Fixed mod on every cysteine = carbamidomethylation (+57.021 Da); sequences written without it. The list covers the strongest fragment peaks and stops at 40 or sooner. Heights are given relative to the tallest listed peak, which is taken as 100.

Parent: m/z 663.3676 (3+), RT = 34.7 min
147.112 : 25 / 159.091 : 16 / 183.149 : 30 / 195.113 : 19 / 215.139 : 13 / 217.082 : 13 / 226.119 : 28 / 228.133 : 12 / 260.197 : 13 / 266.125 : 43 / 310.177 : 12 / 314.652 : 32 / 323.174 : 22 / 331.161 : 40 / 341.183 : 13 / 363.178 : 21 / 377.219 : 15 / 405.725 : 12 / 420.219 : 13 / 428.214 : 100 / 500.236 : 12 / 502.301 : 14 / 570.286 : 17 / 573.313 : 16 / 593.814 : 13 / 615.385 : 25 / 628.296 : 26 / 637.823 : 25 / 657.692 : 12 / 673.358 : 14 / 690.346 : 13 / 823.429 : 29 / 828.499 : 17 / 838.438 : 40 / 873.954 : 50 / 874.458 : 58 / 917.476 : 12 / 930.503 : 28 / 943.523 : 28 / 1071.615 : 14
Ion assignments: 147.112 [y1 +K], 260.197 [y2 +I], 502.301 [y4 +NQ], 615.385 [y5 +I], 828.499 [y7 +NV], 943.523 [y8 +D], 1071.615 [y9 +K], 823.429 [y14 2+], 873.954 [y15 2+ +T], 930.503 [y16 2+ +I], 917.476 [b8], 637.823 [b11 2+ +KDN], 657.692 [parent-NH3 3+], 874.458 [y15 2+ isotope]
Rank 1: KITMQDSIKDNVINQIK
Certainty: secure, 99%
Formula: C85H150N24O28S | Calculated monoisotopic mass: 1987.0772 Da | From protein: PPIC-type PPIASE domain protein (ANACAC_02162, B0MFR3) | Position in protein: 82-98 | Taxon: Anaerostipes caccae | Observed mass: 1987.081 Da | Stretches of unproven order: M4-I8, N14-Q15

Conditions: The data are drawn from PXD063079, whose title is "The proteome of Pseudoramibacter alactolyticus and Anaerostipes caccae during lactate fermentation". Organisms in this study: Anaerostipes caccae and Pseudoramibacter alactolyticus. Sample conditions: material: cells; time: mid-exponential phase. Digest: trypsin. Instrument: Q Exactive; fragmentation: HCD.